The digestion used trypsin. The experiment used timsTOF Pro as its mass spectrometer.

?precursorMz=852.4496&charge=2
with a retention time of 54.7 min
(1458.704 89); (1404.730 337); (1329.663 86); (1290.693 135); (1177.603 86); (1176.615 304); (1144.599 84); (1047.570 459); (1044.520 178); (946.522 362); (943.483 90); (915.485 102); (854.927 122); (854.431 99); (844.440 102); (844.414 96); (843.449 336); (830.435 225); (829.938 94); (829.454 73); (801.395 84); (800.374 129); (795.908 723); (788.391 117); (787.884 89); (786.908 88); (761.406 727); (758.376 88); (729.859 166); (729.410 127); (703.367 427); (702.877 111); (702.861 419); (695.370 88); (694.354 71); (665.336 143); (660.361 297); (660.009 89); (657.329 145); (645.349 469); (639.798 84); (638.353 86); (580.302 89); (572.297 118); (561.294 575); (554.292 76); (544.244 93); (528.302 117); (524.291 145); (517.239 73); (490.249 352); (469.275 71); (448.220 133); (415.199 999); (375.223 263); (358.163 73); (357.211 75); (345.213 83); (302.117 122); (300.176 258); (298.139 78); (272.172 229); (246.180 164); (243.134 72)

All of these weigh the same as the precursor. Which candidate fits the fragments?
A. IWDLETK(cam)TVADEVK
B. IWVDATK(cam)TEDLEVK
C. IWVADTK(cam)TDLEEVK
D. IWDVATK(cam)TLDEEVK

Best fit: A
Matching the b and y ions to the spectrum gives 25 for A, 10 for B, 10 for C and 12 for D.

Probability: 90%
Ion assignments: 415.199 is b3 | 761.406 is y7 | 795.908 is y13²⁺ | 561.294 is y5 | 645.349 is y11²⁺ | 1047.570 is y9 | 703.367 is y12²⁺ isotope | 702.861 is y12²⁺ | 946.522 is y8 | 490.249 is y4 | 1404.730 is y12 | 843.449 is parent-H2O²⁺ | 1176.615 is y10 | 660.361 is y6 | 375.223 is y3 | 300.176 is b2 | 272.172 is a2 | 1044.520 is b8 | 729.859 is b12²⁺ | 246.180 is y2 | 524.291 is y9²⁺ | 657.329 is b5 | 665.336 is b11²⁺ | 302.117 is internal-WD | 572.297 is b9²⁺ | 544.244 is internal-WDLE | 943.483 is b7 | 580.302 is y10-NH3²⁺ | 1458.704 is b12 | 758.376 is b6 | 786.908 is y13-H2O²⁺ | 1329.663 is b11 | 357.211 is y3-H2O | 358.163 is internal-DLE | 243.134 is internal-LE | 694.354 is y12-NH3²⁺